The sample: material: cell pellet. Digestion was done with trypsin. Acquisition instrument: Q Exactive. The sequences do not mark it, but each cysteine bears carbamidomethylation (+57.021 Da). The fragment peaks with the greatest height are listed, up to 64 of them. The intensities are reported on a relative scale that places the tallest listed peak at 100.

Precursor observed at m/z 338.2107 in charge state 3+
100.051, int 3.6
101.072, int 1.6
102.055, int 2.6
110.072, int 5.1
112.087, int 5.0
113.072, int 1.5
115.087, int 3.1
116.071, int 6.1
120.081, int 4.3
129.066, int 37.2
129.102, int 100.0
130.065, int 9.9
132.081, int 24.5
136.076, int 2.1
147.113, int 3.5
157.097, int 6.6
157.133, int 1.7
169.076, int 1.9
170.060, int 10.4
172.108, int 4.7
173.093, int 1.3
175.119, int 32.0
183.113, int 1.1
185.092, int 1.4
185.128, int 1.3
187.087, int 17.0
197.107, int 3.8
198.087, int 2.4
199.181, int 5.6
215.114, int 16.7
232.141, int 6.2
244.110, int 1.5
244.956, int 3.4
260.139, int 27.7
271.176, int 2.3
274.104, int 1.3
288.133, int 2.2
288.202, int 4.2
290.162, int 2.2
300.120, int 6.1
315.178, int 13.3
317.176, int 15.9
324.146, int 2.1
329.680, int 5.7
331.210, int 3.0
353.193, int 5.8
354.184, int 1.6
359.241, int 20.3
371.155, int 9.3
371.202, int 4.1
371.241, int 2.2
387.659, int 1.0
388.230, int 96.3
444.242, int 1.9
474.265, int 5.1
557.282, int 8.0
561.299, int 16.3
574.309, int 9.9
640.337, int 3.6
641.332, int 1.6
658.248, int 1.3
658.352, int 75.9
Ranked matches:
* LIKPSDAIR | 99%
Elemental formula: C45H81N13O13 | Theoretical neutral mass: 1011.6077 Da | Precursor error: +2.6 ppm | Bonds covered: 6 of 8 | Order not shown by the fragments: L1-K3
Peak identities:
| m/z | ion |
|---|---|
| 175.119 | y1 |
| 288.202 | y2 |
| 359.241 | y3 |
| 474.265 | y4 |
| 561.299 | y5 |
| 658.352 | y6 |
| 329.680 | y6^2+ |
| 271.176 | y2-NH3 |
| 640.337 | y6-H2O |
| 641.332 | y6-NH3 |
| 199.181 | a2 |
| 274.104 | int SDA |
| 300.120 | int PSD |
| 371.155 | int PSDA |
| 112.087 | immonium R-NH3 |